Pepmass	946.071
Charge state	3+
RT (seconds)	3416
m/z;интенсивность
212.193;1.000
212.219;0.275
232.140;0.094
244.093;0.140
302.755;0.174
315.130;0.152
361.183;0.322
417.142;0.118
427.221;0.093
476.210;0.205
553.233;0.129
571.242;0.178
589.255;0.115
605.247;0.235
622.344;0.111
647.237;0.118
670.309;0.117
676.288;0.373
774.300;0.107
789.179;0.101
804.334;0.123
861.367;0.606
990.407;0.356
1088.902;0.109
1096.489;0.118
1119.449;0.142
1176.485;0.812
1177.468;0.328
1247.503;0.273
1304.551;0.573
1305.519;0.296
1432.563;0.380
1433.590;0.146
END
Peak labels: y2 (232.140), b3-H2O (244.093), b4-H2O (315.130), y3 (361.183), internal-GPM[Oxidation]D (417.142), y4 (476.210), b8-H2O (571.242), b8 (589.255), y5 (605.247), b9-H2O (670.309), y6 (676.288), y7 (804.334), y8 (861.367), y9 (990.407), y10 (1119.449), y11 (1176.485), y12 (1247.503), y13 (1304.551)
Match: SSSAAGGAVAGAGPM[Oxidation]DTGAGAGEEGQAEDEGR
ID confidence: 0.90
Next best: none
Modifications: oxidation on M15; Theoretical neutral mass: 2835.1849 Da; Bonds covered: 13 of 31; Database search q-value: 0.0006; Taxon: Chlamydomonas reinhardtii; Residues whose order the peaks leave open: S1-A8, V9-A19, G31-R32

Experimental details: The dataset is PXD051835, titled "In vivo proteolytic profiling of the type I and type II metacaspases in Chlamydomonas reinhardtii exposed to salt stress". The sample under study is from Chlamydomonas reinhardtii. Sample details: material: cells; extract: N-terminal peptides enriched by strong cation exchange; mix: wild type (light label) and metacaspase mutant (heavy label). Digested with trypsin. Which instrument and fragmentation? Q Exactive HF and HCD.